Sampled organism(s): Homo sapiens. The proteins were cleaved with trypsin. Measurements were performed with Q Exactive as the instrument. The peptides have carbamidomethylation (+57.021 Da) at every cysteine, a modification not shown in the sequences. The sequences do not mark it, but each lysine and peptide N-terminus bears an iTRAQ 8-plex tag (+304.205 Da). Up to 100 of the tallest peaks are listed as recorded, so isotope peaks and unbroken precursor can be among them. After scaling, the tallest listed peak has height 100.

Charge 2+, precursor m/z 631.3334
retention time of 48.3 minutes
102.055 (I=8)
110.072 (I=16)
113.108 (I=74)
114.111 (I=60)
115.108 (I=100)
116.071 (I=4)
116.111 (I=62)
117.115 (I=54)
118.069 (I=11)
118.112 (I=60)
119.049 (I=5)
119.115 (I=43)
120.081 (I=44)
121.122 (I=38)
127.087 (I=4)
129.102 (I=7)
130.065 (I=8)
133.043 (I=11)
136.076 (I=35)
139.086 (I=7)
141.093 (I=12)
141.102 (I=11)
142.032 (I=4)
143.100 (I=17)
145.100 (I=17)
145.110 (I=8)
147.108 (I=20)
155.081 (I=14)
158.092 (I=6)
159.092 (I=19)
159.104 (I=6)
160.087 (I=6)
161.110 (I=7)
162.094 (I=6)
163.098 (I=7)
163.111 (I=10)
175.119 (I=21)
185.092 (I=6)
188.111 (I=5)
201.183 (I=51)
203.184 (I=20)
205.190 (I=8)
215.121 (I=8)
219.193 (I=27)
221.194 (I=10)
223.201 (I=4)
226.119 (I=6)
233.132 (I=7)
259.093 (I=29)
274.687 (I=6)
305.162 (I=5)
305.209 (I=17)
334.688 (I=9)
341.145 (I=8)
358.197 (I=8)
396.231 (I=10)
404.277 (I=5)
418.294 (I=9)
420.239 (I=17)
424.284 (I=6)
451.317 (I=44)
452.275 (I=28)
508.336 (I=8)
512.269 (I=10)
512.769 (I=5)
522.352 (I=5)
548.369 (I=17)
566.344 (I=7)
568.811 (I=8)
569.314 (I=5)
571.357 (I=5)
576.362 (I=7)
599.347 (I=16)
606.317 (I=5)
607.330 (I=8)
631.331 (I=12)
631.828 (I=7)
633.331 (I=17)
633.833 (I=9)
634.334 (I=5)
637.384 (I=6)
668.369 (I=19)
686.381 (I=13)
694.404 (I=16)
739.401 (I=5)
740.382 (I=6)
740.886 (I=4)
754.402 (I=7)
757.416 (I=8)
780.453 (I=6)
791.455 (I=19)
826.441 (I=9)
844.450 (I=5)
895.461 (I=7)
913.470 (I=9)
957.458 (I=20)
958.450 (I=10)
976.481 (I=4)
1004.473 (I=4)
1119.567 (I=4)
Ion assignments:
tag reporter	113.108
tag reporter	114.111
tag reporter	115.108
tag reporter	116.111
tag reporter	117.115
tag reporter	118.112
tag reporter	119.115
tag reporter	121.122
y1-NH3	158.092
immonium W	159.092
y1	175.119
y2-NH3	305.162
b4	607.330
p++	631.331
p++ isotope	631.828
b5	754.402
Match: SSGAFWFR
Assignment confidence: uncertain
Not ruled out: n/a
Measured neutral mass: 1260.652 Da